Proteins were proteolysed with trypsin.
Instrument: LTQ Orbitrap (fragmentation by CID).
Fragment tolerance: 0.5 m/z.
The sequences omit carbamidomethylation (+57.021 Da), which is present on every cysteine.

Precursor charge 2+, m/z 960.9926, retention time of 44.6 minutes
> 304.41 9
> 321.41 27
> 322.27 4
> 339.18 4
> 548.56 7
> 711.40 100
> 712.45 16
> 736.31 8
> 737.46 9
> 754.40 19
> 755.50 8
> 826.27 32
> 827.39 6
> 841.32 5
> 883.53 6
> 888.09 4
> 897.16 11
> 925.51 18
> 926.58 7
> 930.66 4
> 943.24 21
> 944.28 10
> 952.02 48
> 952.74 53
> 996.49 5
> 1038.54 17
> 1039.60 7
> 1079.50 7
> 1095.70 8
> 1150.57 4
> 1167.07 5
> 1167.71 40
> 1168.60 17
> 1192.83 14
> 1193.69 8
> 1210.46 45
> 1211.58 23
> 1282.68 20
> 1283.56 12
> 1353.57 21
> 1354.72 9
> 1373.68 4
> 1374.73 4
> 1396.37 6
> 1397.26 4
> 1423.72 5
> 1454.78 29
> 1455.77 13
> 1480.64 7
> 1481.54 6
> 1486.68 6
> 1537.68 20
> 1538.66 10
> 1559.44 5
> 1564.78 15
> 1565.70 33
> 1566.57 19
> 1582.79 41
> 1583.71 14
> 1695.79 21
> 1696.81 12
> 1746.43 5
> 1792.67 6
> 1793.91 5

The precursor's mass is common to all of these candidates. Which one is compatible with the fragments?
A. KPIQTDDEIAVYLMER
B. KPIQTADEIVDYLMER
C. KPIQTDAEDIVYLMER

Result: B, KPIQTADEIVDYLMER. b and y ions matched to peaks: 14 for A, 23 for B and 18 for C.

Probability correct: 99%
Peaks accounted for:
y2: 304.41
b3-H2O: 321.41
b3: 339.18
y5: 711.40
y5 isotope: 712.45
b7-H2O: 736.31
b7-NH3: 737.46
b7: 754.40
b7 isotope: 755.50
y6: 826.27
y6 isotope: 827.39
b8: 883.53
y15-H2O++: 888.09
y15++: 897.16
y7: 925.51
y7 isotope: 926.58
prec-H2O++: 952.02
b9: 996.49
y8: 1038.54
y8 isotope: 1039.60
b10: 1095.70
y9-NH3: 1150.57
y9: 1167.71
y9 isotope: 1168.60
b11-H2O: 1192.83
b11: 1210.46
b11 isotope: 1211.58
y10: 1282.68
y10 isotope: 1283.56
y11: 1353.57
y11 isotope: 1354.72
b12: 1373.68
b12 isotope: 1374.73
y12: 1454.78
y12 isotope: 1455.77
b13: 1486.68
y13-H2O: 1564.78
y13-NH3: 1565.70
y13-NH3 isotope: 1566.57
y13: 1582.79
y13 isotope: 1583.71
y14: 1695.79
y14 isotope: 1696.81